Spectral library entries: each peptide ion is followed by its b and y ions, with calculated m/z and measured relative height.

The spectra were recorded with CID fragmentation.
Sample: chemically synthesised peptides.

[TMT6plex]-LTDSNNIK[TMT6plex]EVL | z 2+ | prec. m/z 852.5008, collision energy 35
-----
Masse 343.254, Int. 69 <b1>
Masse 444.302, Int. 34 <b2>
Masse 559.329, Int. 483 <b3>
Masse 646.361, Int. 103 <b4>
Masse 672.898, Int. 276 <b8++>
Masse 717.471, Int. 103 <y4>
Masse 737.419, Int. 1000 <b9++>
Masse 760.404, Int. 34 <b5>
Masse 786.953, Int. 983 <b10++>
Masse 830.555, Int. 172 <y5>
Masse 874.447, Int. 69 <b6>
Masse 944.598, Int. 34 <y6>
Masse 987.531, Int. 86 <b7>
Masse 1058.641, Int. 34 <y7>
Masse 1145.673, Int. 414 <y8>
Masse 1260.700, Int. 52 <y9>
Masse 1344.789, Int. 17 <b8>
Masse 1361.747, Int. 103 <y10>
-----

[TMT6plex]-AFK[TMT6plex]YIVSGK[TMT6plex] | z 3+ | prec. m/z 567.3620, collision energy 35
-----
Masse 301.207, Int. 50 <b1>
Masse 376.276, Int. 30 <y1>
Masse 403.270, Int. 120 <b3++>
Masse 433.297, Int. 150 <y2>
Masse 448.276, Int. 30 <b2>
Masse 484.802, Int. 340 <b4++>
Masse 520.329, Int. 440 <y3>
Masse 541.344, Int. 1000 <b5++>
Masse 590.878, Int. 380 <b6++>
Masse 619.398, Int. 480 <y4>
Masse 626.905, Int. 70 <y7++>
Masse 634.394, Int. 180 <b7++>
Masse 662.905, Int. 40 <b8++>
Masse 700.439, Int. 200 <y8++>
Masse 732.482, Int. 100 <y5>
Masse 895.545, Int. 50 <y6>
Masse 1180.749, Int. 10 <b6>
-----

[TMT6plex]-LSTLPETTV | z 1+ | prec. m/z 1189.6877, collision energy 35
-----
Masse 343.254, Int. 30 <b1>
Masse 430.286, Int. 110 <b2>
Masse 531.334, Int. 380 <b3>
Masse 546.277, Int. 80 <y5>
Masse 644.418, Int. 1000 <b4>
Masse 659.361, Int. 30 <y6>
Masse 741.471, Int. 20 <b5>
Masse 870.513, Int. 320 <b6>
Masse 971.561, Int. 260 <b7>
Masse 1072.609, Int. 320 <b8>
-----

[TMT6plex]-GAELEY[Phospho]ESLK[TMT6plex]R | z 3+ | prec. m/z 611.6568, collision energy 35
-----
Masse 175.119, Int. 50 <y1>
Masse 266.692, Int. 90 <y2++>
Masse 287.192, Int. 60 <b1>
Masse 323.234, Int. 80 <y3++>
Masse 358.229, Int. 260 <b2>
Masse 366.750, Int. 520 <y4++>
Masse 431.271, Int. 50 <y5++>
Masse 487.271, Int. 390 <b3>
Masse 532.377, Int. 40 <y2>
Masse 552.786, Int. 870 <y6++>
Masse 600.355, Int. 330 <b4>
Masse 645.461, Int. 20 <y3>
Masse 673.850, Int. 290 <y8++>
Masse 729.398, Int. 790 <b5>
Masse 732.493, Int. 40 <y4>
Masse 738.371, Int. 30 <y9++>
Masse 773.889, Int. 100 <y10++>
Masse 829.926, Int. 1000 <b10++>
Masse 861.536, Int. 20 <y5>
Masse 972.428, Int. 100 <b6>
Masse 1101.470, Int. 200 <b7>
Masse 1104.565, Int. 20 <y6>
Masse 1188.502, Int. 20 <b8>
Masse 1301.586, Int. 20 <b9>
-----

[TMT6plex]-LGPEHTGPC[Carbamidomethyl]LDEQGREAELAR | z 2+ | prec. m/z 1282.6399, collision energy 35
-----
Masse 400.276, Int. 12 <b2>
Masse 497.328, Int. 12 <b3>
Masse 559.320, Int. 47 <y5>
Masse 626.371, Int. 163 <b4>
Masse 688.362, Int. 47 <y6>
Masse 703.850, Int. 12 <b11++>
Masse 763.430, Int. 70 <b5>
Masse 864.478, Int. 70 <b6>
Masse 901.485, Int. 47 <y8>
Masse 921.499, Int. 70 <b7>
Masse 938.962, Int. 12 <b15++>
Masse 969.958, Int. 174 <y17++>
Masse 1003.484, Int. 35 <b16++>
Masse 1029.544, Int. 105 <y9>
Masse 1039.002, Int. 35 <b17++>
Masse 1083.006, Int. 93 <y19++>
Masse 1103.523, Int. 93 <b18++>
Masse 1111.516, Int. 174 <y20++>
Masse 1158.586, Int. 721 <y10>
Masse 1178.583, Int. 47 <b9>
Masse 1195.584, Int. 244 <b20++>
Masse 1273.613, Int. 221 <y11>
Masse 1291.667, Int. 35 <b10>
Masse 1406.694, Int. 1000 <b11>
Masse 1535.736, Int. 186 <b12>
Masse 1546.728, Int. 12 <y13>
Masse 1643.781, Int. 35 <y14>
Masse 1663.795, Int. 58 <b13>
Masse 1700.802, Int. 58 <y15>
Masse 1720.816, Int. 35 <b14>
Masse 1801.850, Int. 35 <y16>
Masse 1876.917, Int. 23 <b15>
Masse 1938.909, Int. 116 <y17>
-----

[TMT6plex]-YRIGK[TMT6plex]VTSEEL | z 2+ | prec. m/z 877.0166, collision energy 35
-----
Masse 393.234, Int. 20 <b1>
Masse 517.800, Int. 10 <y7++>
Masse 538.853, Int. 80 <b5++>
Masse 549.335, Int. 80 <b2>
Masse 578.267, Int. 30 <y5>
Masse 588.387, Int. 80 <b6++>
Masse 602.853, Int. 10 <y9++>
Masse 638.911, Int. 70 <b7++>
Masse 662.419, Int. 20 <b3>
Masse 680.904, Int. 20 <y10++>
Masse 682.427, Int. 80 <b8++>
Masse 719.440, Int. 40 <b4>
Masse 746.948, Int. 460 <b9++>
Masse 811.469, Int. 1000 <b10++>
Masse 1034.593, Int. 20 <y7>
Masse 1076.698, Int. 10 <b5>
Masse 1091.615, Int. 40 <y8>
Masse 1175.766, Int. 20 <b6>
Masse 1204.699, Int. 70 <y9>
Masse 1276.814, Int. 10 <b7>
-----

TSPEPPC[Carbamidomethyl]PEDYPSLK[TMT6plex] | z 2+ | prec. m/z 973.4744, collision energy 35
-----
Masse 376.276, Int. 20 <y1>
Masse 673.445, Int. 40 <y4>
Masse 766.387, Int. 1000 <y11++>
Masse 769.319, Int. 30 <b7>
Masse 836.508, Int. 70 <y5>
Masse 879.435, Int. 370 <y13++>
Masse 922.951, Int. 20 <y14++>
Masse 951.535, Int. 20 <y6>
Masse 1110.441, Int. 10 <b10>
Masse 1177.630, Int. 70 <y8>
Masse 1273.504, Int. 10 <b11>
Masse 1434.714, Int. 20 <y10>
Masse 1531.766, Int. 30 <y11>
Masse 1570.673, Int. 10 <b14>
-----

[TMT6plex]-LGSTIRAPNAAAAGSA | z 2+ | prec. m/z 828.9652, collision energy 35
-----
Masse 343.254, Int. 83 <b1>
Masse 400.276, Int. 48 <b2>
Masse 447.220, Int. 12 <y6>
Masse 487.308, Int. 48 <b3>
Masse 513.319, Int. 24 <b8++>
Masse 535.291, Int. 24 <y12++>
Masse 570.340, Int. 131 <b9++>
Masse 585.815, Int. 12 <y13++>
Masse 588.355, Int. 83 <b4>
Masse 605.859, Int. 119 <b10++>
Masse 629.331, Int. 12 <y14++>
Masse 632.300, Int. 24 <y8>
Masse 641.377, Int. 357 <b11++>
Masse 657.842, Int. 12 <y15++>
Masse 676.896, Int. 405 <b12++>
Masse 701.440, Int. 95 <b5>
Masse 712.415, Int. 36 <b13++>
Masse 729.353, Int. 71 <y9>
Masse 740.925, Int. 190 <b14++>
Masse 784.441, Int. 1000 <b15++>
Masse 800.390, Int. 48 <y10>
Masse 857.541, Int. 119 <b6>
Masse 928.578, Int. 95 <b7>
Masse 956.491, Int. 107 <y11>
Masse 1025.630, Int. 24 <b8>
Masse 1069.575, Int. 71 <y12>
Masse 1139.673, Int. 48 <b9>
Masse 1170.623, Int. 60 <y13>
Masse 1210.711, Int. 48 <b10>
Masse 1257.655, Int. 60 <y14>
Masse 1281.748, Int. 95 <b11>
Masse 1314.676, Int. 262 <y15>
Masse 1352.785, Int. 36 <b12>
-----